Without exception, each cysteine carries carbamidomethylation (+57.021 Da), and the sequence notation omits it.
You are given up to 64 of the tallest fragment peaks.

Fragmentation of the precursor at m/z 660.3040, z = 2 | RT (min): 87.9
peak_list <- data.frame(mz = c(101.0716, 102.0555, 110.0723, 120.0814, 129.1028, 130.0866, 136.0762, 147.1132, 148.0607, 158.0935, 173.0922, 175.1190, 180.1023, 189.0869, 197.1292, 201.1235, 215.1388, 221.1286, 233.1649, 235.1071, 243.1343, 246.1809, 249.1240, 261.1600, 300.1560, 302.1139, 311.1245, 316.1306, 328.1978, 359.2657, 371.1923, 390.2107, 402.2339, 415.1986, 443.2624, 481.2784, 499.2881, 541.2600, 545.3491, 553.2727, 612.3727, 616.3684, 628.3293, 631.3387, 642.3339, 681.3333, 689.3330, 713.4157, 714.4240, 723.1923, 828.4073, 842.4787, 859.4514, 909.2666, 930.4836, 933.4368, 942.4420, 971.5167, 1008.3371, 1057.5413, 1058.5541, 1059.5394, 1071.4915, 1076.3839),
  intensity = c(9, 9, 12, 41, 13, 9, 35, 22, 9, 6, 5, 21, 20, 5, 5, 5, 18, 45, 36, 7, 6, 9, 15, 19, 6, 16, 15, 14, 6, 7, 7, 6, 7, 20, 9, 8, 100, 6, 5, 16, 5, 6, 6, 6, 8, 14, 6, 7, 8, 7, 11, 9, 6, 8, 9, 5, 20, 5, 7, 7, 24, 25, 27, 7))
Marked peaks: {"y(1) +R": 175.1190, "y(3) +QS": 390.2107, "y(4) +Y": 553.2727, "y(5) +Q": 681.3333, "y(6) +F": 828.4073, "y(7) +N": 942.4420, "y(8) +E": 1071.4915, "b(2) +TF": 249.1240, "y(1)-NH3": 158.0935, "a(2)": 221.1286, "Q immonium": 101.0716, "E immonium": 102.0555, "F immonium": 120.0814, "Y immonium": 136.0762}
Hits: {"TFENFQYQSR": 0.99}
Molecular formula: C59H82N16O19
Theoretical neutral mass: 1318.5942 Da
Precursor error: -0.6 ppm
Matched intensity: 31%
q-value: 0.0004
Protein match: Myozenin-2 (MYOZ2, Q9NPC6)
Location: 69-78
Species: Homo sapiens
Observed mass: 1318.593 Da
Residues the ladder does not order: T1-F2, Q8-S9

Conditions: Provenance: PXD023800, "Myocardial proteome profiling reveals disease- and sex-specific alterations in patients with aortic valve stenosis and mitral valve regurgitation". Organism(s): Homo sapiens. Sample details: run type: pooled QC; method: Q Exactive HF-X, label-free data-dependent acquisition, unfractionated. For digestion, trypsin was used. The data were collected using HCD fragmentation.